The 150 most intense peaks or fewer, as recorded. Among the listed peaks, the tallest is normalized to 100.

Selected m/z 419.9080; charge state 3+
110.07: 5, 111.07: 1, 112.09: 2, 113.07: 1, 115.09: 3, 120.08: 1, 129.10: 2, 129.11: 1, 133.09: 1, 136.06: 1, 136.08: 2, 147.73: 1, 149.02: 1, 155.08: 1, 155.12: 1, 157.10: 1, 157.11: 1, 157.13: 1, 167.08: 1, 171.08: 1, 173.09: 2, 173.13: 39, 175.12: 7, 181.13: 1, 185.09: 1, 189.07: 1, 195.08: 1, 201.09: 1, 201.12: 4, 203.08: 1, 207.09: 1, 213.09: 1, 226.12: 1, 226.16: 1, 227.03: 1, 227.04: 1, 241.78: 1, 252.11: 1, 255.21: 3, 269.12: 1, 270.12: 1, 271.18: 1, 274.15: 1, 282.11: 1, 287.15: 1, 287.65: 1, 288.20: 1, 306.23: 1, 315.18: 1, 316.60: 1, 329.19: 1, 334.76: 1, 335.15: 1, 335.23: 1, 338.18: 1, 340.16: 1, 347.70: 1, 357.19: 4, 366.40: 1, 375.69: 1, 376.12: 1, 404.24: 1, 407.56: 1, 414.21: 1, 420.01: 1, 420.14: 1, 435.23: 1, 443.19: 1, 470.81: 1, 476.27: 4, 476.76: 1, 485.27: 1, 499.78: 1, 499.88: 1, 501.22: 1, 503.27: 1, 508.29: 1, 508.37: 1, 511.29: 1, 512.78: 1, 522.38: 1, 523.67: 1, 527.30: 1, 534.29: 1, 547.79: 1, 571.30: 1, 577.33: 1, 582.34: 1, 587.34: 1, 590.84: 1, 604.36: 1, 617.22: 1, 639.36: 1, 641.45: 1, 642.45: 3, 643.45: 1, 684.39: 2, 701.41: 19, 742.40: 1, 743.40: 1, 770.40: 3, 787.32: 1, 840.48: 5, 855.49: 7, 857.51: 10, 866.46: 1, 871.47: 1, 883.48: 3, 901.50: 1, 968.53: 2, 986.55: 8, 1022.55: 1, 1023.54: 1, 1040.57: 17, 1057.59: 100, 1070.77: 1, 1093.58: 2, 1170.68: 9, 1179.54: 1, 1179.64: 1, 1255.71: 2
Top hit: SLAERPKGMIR
Confidence in the match: 99%
PTMs: none
Molecular formula: C53H96N18O15S
Theoretical neutral mass: 1256.7023 Da
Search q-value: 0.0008
Source protein: Neuron navigator 1 (NAV1, Q8NEY1)
Residues: 1035-1045
Organism: Homo sapiens
Precursor neutral mass: 1256.702 Da
Order not fixed by the main ion series: G8-M9
Peak assignments:
y_1: 175.12
y_2: 288.20
y_4: 476.27
y_5: 604.36
y_6: 701.41
y_7: 857.51
y_8: 986.55
y_9: 1057.59
y_10: 1170.68
b_2: 201.12
y_1-H2O: 157.11
y_2-NH3: 271.18
y_6-NH3: 684.39
y_7-NH3: 840.48
y_8-NH3 2+: 485.27
y_9-NH3: 1040.57
y_10-NH3 2+: 577.33
b_9-H2O 2+: 476.76
a_2: 173.13
int AE-CO: 173.09
int GM: 189.07
int AE: 201.09
int PK: 226.16
int AER: 357.19
int PKGM: 414.21
int PKGMI: 527.30
imm. R-NH3: 112.09

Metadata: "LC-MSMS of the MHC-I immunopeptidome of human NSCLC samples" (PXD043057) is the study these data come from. Species: Homo sapiens. Sample details: material: lung tumor tissue; clinical group: non-small cell lung carcinoma; extract: MHC class I immunoprecipitation (W6/32), eluted peptides. There was no protease digestion in this experiment. Spectrometer: orbitrap.